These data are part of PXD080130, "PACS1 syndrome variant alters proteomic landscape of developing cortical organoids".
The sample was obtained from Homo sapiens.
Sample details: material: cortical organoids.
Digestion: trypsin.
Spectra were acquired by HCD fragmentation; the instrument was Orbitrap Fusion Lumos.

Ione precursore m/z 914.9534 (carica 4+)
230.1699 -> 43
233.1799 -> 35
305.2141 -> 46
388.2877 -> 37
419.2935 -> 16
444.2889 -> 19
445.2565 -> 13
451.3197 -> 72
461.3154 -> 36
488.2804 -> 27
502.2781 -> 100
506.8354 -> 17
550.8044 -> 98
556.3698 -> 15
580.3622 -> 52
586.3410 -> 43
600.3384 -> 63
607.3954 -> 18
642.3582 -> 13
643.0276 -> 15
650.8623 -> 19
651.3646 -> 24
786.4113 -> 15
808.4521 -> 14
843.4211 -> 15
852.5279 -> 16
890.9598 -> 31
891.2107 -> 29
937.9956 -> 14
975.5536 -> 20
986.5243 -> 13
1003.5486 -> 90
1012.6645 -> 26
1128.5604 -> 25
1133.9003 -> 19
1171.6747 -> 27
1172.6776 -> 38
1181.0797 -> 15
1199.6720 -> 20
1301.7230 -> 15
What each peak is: y1 +K[+304.2071] = 451.3197, y2 +E = 580.3622, y3 +K[+304.2071] = 1012.6645, y3++ = 506.8354, y4++ +V = 556.3698, y8++ = 808.4521, b1 +[+304.2071]-R = 461.3154, b5++ = 445.2565, b6 +N = 1003.5486, b6++ = 502.2781, b7++ +P = 550.8044, b8 +V = 1199.6720, b8++ = 600.3384, b9++ +T = 650.8623, b6-NH3 = 986.5243, b13-H3PO4++ = 843.4211, a6 = 975.5536, a8 = 1171.6747, whole tag = 305.2141, b9++ 13C = 651.3646, a8 13C = 1172.6776
Rank 1: [+304.2071]-RPTETNPVTSNS[+79.9663]DEEC[+57.0215]NETVK[+304.2071]EK[+304.2071] [0.60]; [+304.2071]-RPTETNPVTS[+79.9663]NSDEEC[+57.0215]NETVK[+304.2071]EK[+304.2071] [0.40]
Positional isomers that this scan does not fully resolve.
Protein match: Transcriptional regulator ATRX (ATRX, P46100)
Organism: Homo sapiens
Neutral mass: 3655.784 Da